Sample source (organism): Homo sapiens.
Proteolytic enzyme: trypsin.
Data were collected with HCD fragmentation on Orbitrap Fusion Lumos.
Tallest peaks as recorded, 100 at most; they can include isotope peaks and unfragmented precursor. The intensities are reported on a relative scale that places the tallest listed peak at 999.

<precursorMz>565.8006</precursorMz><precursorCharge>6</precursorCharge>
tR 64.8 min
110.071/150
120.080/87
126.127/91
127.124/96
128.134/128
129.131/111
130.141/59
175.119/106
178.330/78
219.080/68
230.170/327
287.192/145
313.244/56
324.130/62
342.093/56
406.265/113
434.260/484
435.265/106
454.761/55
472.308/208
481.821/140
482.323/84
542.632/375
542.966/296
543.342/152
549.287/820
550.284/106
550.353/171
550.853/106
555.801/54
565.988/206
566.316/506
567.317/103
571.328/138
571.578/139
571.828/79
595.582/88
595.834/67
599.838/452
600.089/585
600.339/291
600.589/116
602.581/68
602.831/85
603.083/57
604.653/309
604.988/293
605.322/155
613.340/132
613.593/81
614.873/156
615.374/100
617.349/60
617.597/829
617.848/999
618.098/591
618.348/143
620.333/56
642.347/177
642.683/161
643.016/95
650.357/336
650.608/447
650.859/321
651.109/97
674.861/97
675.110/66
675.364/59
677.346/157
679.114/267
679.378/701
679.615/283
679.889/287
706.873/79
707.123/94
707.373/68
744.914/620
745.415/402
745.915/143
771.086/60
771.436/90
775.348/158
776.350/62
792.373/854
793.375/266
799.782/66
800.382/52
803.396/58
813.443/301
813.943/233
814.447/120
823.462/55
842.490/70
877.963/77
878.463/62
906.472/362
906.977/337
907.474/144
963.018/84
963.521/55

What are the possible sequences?
#1 [+229.1629]-GFDQDMANK[+229.1629]IGEHMEEHGIK[+229.1629]FIR [99%]

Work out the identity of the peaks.
175.119: y1 +R, 481.821: y6^2, 550.353: y7^2 +H, 614.873: y8^2 +E, 744.914: y10^2 +ME, 813.443: y11^2 +H, 542.632: y11^3, 877.963: y12^2 +E, 906.472: y13^2 +G, 604.653: y13^3, 963.018: y14^2 +I, 642.347: y14^3, 287.192: b1 +[+229.1629]-G, 434.260: b2 +F, 549.287: b3 +D, 677.346: b4 +Q, 792.373: b5 +D, 775.348: b5-NH3, 406.265: a2, 324.130: internal GEH, 472.308: internal NK[+229.1629], 543.342: internal ANK[+229.1629], 110.071: immonium H, 120.080: immonium F, 230.170: cleaved tag, 126.127: tag reporter, 127.124: tag reporter, 128.134: tag reporter, 129.131: tag reporter, 130.141: tag reporter, 435.265: b2+i, 482.323: y6^2+i, 542.966: y11^3+i, 550.853: y7^2+i, 604.988: y13^3+i, 605.322: y13^3+2i, 615.374: y8^2+i, 642.683: y14^3+i, 643.016: y14^3+2i, 745.415: y10^2+i, 745.915: y10^2+2i, 776.350: b5-NH3+i, 793.375: b5+i, 813.943: y11^2+i, 814.447: y11^2+2i, 878.463: y12^2+i, 906.977: y13^2+i, 907.474: y13^2+2i, 963.521: y14^2+i

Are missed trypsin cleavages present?
Total missed: 2 (after K9 and K20).

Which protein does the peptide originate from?
Thioredoxin reductase 1, cytoplasmic (TXNRD1, Q16881), residues 377 to 399.